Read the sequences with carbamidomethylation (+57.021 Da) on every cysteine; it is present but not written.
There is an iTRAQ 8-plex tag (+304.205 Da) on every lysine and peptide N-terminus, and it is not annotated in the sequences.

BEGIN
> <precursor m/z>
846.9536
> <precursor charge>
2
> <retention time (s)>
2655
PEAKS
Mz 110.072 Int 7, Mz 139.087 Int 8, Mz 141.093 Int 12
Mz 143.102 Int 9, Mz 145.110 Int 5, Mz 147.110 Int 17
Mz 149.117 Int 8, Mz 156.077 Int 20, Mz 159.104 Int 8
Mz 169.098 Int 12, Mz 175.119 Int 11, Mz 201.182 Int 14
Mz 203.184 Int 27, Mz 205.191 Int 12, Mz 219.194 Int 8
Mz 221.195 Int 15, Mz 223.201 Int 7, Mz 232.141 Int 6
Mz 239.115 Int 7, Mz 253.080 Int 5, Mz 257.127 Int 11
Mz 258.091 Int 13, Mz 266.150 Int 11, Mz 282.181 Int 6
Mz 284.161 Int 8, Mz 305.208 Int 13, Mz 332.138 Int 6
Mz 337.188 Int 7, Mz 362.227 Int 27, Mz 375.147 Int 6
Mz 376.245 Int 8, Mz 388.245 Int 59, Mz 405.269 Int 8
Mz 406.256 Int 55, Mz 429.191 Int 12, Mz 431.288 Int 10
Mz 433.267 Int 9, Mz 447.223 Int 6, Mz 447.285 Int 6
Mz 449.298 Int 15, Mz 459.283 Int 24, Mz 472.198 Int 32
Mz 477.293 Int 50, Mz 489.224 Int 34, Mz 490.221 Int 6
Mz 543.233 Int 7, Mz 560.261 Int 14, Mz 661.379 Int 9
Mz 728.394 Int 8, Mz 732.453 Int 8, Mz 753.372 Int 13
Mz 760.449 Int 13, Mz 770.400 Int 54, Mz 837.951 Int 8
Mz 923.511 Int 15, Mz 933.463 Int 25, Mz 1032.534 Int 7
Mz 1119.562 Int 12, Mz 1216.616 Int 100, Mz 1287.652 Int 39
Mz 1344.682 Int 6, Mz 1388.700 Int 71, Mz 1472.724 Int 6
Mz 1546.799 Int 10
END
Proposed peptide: TAPSVYPLAPCGR (confidence 99%)
Modifications: only the fixed ones | Calculated mass: 1691.8972 Da | Matched intensity: 56% | Cleavages seen: 10 of 12 | Neutral mass: 1691.893 Da
Annotated peaks: 175.119 -> y1; 232.141 -> y2; 489.224 -> y4; 560.261 -> y5; 770.400 -> y7; 933.463 -> y8; 1032.534 -> y9; 1119.562 -> y10; 1216.616 -> y11; 1287.652 -> y12; 406.256 -> b1; 477.293 -> b2; 661.379 -> b4; 760.449 -> b5; 923.511 -> b6; 375.147 -> y3-NH3; 472.198 -> y4-NH3; 543.233 -> y5-NH3; 753.372 -> y7-NH3; 459.283 -> b2-H2O; 449.298 -> a2; 732.453 -> a5; 837.951 -> prec-H2O 2+; 169.098 -> internal AP; 258.091 -> internal PC; 266.150 -> internal PSV-H2O; 282.181 -> internal PLA; 284.161 -> internal PSV; 447.223 -> internal PSVY

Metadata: The sample originates from Sus scrofa domesticus. Sample conditions: run type: fraction series; strain: Duroc x Landrace x Large White crossbred; material: longissimus dorsi skeletal muscle; multiplexed diets: control (1.31% lysine), lysine deficiency (0.83% lysine), lysine rescue, pooled reference; fraction: 8. Proteolysis was carried out with trypsin. Mass spectrometer Orbitrap Fusion, fragmentation HCD.